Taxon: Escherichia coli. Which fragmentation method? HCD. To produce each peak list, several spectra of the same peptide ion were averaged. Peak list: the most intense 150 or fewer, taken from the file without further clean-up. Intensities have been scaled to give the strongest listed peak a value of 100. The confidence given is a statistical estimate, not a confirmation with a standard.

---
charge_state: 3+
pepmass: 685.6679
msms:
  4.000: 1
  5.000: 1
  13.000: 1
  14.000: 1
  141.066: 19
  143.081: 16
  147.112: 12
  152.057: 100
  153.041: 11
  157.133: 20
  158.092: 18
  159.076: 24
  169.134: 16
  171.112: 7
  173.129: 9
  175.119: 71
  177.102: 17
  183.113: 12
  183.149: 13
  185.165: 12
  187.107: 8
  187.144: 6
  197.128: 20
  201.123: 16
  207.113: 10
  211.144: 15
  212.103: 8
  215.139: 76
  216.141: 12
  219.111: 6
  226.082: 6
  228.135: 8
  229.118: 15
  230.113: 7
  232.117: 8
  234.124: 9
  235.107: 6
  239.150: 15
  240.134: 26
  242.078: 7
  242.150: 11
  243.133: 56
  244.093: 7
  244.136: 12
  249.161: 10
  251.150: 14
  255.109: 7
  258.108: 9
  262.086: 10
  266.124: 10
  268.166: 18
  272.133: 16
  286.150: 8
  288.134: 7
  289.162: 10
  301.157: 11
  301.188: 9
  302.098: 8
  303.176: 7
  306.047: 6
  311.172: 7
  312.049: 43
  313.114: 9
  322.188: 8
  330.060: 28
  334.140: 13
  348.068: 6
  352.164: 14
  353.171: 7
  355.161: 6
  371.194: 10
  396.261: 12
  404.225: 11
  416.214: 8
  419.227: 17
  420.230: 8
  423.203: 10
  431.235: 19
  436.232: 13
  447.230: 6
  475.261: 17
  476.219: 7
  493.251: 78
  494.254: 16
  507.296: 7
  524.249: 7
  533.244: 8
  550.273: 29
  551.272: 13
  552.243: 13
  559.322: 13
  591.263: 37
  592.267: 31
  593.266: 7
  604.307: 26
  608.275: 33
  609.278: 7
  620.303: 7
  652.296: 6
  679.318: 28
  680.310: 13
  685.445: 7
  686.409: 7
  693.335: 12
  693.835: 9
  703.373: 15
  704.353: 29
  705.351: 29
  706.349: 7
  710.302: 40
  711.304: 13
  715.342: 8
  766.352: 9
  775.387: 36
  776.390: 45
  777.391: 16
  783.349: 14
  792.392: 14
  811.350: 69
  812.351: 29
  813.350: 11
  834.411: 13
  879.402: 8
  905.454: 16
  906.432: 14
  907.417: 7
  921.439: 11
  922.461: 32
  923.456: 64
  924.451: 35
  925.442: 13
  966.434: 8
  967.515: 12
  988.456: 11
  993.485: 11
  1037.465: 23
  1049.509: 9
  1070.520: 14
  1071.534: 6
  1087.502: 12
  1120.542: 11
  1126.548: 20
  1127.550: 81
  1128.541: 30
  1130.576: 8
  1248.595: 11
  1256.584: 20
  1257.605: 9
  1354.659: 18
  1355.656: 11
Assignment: AAIDN[+0.9840]AIHQAQELAN[+0.9840]GFNR
Probability: 99%
Mods: deamidation on N5 and deamidation on N15 | Bond coverage: 14 of 18 | Order not fixed by the main ion series: I3-D4, N5-I7
Peaks accounted for: 143.081 (b2), 158.092 (y1-NH3), 175.119 (y1), 244.093 (internal AN[+0.9840]G), 272.133 (y2-NH3), 289.162 (y2), 302.098 (internal DN[+0.9840]A), 322.188 (internal AIH), 371.194 (b4), 436.232 (y3), 476.219 (y4-NH3), 493.251 (y4), 494.254 (y4 isotope), 608.275 (y5), 609.278 (y5 isotope), 679.318 (y6), 693.335 (y12++), 693.835 (y12++ isotope), 776.390 (y14-H2O++), 792.392 (y7), 921.439 (y8), 1049.509 (y9), 1120.542 (y10), 1248.595 (y11)